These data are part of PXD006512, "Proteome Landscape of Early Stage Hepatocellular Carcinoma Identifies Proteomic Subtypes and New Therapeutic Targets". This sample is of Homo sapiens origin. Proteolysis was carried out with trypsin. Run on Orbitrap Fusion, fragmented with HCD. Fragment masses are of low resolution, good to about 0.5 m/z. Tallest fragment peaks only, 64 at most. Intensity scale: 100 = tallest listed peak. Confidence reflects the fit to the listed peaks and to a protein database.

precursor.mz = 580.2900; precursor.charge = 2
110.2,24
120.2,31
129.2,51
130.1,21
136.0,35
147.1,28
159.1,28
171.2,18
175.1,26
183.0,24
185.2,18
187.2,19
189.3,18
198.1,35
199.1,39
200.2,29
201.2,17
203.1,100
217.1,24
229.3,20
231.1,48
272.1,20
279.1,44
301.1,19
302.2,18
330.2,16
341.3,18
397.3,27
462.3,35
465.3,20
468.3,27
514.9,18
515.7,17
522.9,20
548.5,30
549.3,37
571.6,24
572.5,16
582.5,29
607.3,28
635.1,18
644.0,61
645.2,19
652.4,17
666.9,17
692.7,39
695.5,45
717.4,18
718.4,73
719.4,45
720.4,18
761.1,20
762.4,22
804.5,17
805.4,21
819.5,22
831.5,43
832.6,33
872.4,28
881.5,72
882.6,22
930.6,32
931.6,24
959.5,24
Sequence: MM[Oxidation]WINAHLK
Est. probability: 0.95
Other possibilities: M[Oxidation]MWINAHLK (confidence 0.05)
These differ only in where the modification sits.
Modifications: oxidation on M2; Elemental formula: C52H82N14O12S2; Theoretical neutral mass: 1158.5678 Da; Precursor mass error: -2.0 ppm; Protein: Arylacetamide deacetylase (AADAC, P22760); Position in protein: 33-41; Residues whose order the peaks leave open: H7-L8
Fragment assignments under the best match:
147.1 y1
397.3 y3
468.3 y4
582.5 y5
695.5 y6
881.5 y7
514.9 y8++
279.1 b2
465.3 b3
129.2 y1-H2O
571.6 p-H2O++
110.2 imm(H)
159.1 imm(W)
882.6 y7 isotope